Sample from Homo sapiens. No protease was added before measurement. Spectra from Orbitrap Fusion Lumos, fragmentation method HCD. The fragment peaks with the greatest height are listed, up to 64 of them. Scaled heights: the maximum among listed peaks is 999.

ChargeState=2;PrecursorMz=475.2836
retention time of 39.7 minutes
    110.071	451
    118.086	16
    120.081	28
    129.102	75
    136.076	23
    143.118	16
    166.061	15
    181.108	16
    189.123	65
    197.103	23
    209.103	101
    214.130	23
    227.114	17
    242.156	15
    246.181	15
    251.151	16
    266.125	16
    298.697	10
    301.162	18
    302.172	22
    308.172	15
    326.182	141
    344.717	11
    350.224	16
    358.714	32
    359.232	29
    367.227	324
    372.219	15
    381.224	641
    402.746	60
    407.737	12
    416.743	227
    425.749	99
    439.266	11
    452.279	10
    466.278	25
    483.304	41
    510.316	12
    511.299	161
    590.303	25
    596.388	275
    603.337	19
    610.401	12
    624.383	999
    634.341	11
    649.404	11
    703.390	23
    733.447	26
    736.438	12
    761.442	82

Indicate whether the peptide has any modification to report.
No reportable modification.

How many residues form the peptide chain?
It contains 9 residues.

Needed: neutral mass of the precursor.
948.553 Da. Working: subtract the proton mass 1.00728 from the m/z, then multiply by 2.

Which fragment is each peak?
118.086 y1 +V, 189.123 y2 +A, 326.182 y3 +H, 439.266 y4 +I, 649.404 y6 +PL, 736.438 y7 +S, 214.130 b2 +GR, 301.162 b3 +S, 511.299 b5 +PL, 624.383 b6 +I, 761.442 b7 +H, 381.224 b7²⁺, 416.743 b8²⁺ +A, 308.172 y3-H2O, 197.103 b2-NH3, 372.219 b7-H2O²⁺, 407.737 b8-H2O²⁺, 483.304 a5, 596.388 a6, 733.447 a7, 466.278 prec-H2O²⁺, 181.108 internal-HA-CO, 209.103 internal-HA, 251.151 internal-IH, 110.071 imm(H)

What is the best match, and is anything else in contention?
GRSPLIHAV
Conf.: firm, 99%

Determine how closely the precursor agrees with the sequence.
Theoretical m/z 475.2825; mass error +2.3 ppm.

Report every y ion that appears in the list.
y1, y2, y3, y4, y6 and y7.

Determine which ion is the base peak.
Identity of m/z 624.383: b6 - the first 6 residues (GRSPLI), charge 1+.

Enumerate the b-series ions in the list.
b2, b3, b5, b6, b7 and b8.